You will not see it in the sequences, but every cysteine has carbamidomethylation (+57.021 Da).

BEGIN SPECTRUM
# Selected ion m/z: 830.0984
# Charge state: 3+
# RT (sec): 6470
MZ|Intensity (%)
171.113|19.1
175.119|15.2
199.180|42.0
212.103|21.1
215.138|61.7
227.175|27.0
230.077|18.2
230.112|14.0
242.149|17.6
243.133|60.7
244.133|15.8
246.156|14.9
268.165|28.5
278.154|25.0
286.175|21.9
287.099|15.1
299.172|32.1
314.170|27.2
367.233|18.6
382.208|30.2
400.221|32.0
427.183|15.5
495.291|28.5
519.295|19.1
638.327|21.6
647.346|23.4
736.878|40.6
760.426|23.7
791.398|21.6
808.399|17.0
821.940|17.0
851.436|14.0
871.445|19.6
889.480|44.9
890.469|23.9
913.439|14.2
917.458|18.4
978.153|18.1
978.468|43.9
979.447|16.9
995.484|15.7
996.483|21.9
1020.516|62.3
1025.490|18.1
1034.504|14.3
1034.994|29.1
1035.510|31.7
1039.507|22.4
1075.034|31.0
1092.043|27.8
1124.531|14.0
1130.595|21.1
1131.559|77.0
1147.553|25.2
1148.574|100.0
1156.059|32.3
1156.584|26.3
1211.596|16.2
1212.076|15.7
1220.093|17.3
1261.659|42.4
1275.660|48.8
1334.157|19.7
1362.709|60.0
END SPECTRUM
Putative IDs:
  ILLADQGQSWKEEVVTVETWR as its M+1 isotope (toss-up)
  ILLADQ[Deamidated]GQSWKEEVVTVETWR (long shot)
The extra dalton could be deamidation or an isotope peak.
Precursor neutral mass: 2487.273 Da (M+1 peak)
Explained peaks (best match):
175.119 y1
199.180 a2
227.175 b2
791.398 y6
890.469 y7
917.458 y15 2+
1148.574 b20-NH3 2+

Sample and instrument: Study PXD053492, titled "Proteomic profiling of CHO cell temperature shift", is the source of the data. The sample is from Cricetulus griseus. Experimental condition: strain: CHO-K1 (monoclonal antibody producing); material: cells; medium: SFM-II; treatment: temperature shift to 31 °C. Proteins were digested with trypsin. Instrument: Orbitrap Eclipse, HCD.